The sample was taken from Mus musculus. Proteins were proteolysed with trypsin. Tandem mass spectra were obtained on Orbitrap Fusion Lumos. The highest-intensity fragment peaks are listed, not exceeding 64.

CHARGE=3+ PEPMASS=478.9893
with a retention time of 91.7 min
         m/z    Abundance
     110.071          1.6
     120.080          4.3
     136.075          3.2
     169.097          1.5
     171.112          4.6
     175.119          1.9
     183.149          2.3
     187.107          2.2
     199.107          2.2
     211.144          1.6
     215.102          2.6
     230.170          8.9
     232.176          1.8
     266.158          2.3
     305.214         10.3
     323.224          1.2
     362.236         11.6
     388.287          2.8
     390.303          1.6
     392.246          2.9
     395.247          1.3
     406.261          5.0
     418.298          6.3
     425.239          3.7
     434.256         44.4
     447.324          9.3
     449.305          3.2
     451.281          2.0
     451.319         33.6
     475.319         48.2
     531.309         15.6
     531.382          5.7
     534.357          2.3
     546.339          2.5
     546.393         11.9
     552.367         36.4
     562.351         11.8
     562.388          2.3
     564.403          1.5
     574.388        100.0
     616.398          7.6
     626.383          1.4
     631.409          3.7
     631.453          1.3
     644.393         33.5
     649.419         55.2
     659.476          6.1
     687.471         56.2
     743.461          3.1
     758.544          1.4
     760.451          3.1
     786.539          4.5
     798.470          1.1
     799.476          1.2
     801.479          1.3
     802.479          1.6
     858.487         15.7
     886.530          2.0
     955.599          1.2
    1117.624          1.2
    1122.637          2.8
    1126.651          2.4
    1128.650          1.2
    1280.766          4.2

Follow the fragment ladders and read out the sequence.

The precursor, m/z 478.9893 with charge state 3+, has neutral mass 1433.946 Da.

y series, read from the C-terminus, beginning at water plus a proton (19.018):
y1 451.319: +432.301 = K(+304.21)
y2 552.367: +101.048 = T
y3 649.419: +97.052 = P
Last y -> MH+ (whole peptide): 785.53 = a stretch that the mass alone does not identify

b ions: N-terminus first, starting mass one proton (1.007):
b1 362.236: +361.229 = G with the terminal +304.21
b2 475.319: +113.083 = L/I
b3 574.388: +99.069 = V
b4 687.471: +113.083 = L/I
b5 786.539: +99.068 = V
Remaining mass between the last b ion and MH+ - H2O: 630.40 = a stretch that the mass alone does not identify

Peptide: (+304.21)-GLVLVPTK(+304.21) | calculated mass: 1433.947 Da. The mass differences alone cannot distinguish L from I.

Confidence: 99%
Fragment annotation:
mz,ion
451.319,y1
552.367,y2
649.419,y3
362.236,b1
475.319,b2
574.388,b3
687.471,b4
786.539,b5
534.357,y2-18
631.409,y3-18
447.324,a2
546.393,a3
659.476,a4
758.544,a5
171.112,PT-28 internal
199.107,PT internal
305.214,intact tag